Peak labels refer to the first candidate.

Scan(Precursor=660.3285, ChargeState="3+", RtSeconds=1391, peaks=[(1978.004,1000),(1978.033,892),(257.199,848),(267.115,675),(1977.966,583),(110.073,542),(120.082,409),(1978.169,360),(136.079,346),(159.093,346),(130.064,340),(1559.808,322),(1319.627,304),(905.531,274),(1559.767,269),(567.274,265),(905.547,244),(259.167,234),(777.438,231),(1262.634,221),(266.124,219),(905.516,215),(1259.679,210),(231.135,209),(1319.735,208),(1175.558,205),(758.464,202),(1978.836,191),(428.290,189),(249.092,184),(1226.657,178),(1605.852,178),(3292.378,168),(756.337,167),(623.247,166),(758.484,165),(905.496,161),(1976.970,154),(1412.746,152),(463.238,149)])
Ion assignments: immonium H (110.073), immonium F (120.082), immonium Y (136.079), immonium W (159.093), y4 (428.290), b5 (567.274), y7 (758.464), y8 (905.516), y11 (1226.657), y12 (1412.746), y13 (1559.808)
Assignment: GPHQFWTGYFSSRPALK
Certainty: high, 90%
Modified residues: none; Chemical formula: C94H131N25O23; Theoretical neutral mass: 1977.9850 Da; Precursor error: -10.7 ppm; Matched intensity: 26%; Bond coverage: 6 of 16; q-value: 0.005; Protein: Lysosomal alpha-mannosidase (MAN2B1, O00754); Residues: 383-399; Organism: Homo sapiens; Observed mass: 1977.964 Da

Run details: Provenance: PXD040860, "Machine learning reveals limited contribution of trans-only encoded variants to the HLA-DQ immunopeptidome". The sample was obtained from Homo sapiens. Keep in mind that nobody digested this sample with a protease before measuring it. Instrument of acquisition: TripleTOF 5600.